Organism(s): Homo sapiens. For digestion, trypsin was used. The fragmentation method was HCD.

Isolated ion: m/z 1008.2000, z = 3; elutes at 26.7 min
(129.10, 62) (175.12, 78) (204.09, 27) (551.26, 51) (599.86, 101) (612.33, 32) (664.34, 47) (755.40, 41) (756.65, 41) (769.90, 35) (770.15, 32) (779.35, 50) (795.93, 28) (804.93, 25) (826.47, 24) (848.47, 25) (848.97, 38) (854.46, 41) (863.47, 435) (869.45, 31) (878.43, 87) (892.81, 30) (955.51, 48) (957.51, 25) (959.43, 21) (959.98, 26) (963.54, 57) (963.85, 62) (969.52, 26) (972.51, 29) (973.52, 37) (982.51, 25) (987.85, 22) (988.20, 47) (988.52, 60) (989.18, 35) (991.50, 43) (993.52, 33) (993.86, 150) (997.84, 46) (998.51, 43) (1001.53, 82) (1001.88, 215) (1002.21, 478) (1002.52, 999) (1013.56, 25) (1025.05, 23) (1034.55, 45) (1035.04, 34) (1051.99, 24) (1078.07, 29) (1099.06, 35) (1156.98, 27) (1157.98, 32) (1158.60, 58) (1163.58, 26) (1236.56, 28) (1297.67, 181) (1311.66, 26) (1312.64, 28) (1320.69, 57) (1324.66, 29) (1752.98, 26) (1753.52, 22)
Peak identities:
175.12 → y1
869.45 → y7
998.51 → y8
863.47 → y15²⁺
1034.55 → y18²⁺
1099.06 → y19²⁺
1163.58 → y20²⁺
826.47 → b7
955.51 → b8
1297.67 → b11
1311.66 → y11-NH3
854.46 → y15-H2O²⁺
1002.21 → precursor-H2O³⁺
1002.52 → precursor-NH3³⁺
Top candidate: QVRTIVEEVQDGKVISSREQVHQTTR
ID confidence: 0.90
Other candidates: none
Modifications: none | Chemical formula: C126H216N42O44 | Calculated monoisotopic mass: 3021.5956 Da | Intensity explained: 53% | Taxon: Homo sapiens | Order not shown by the fragments: Q1-V6, V9-D11, G12-R18, Q20-T25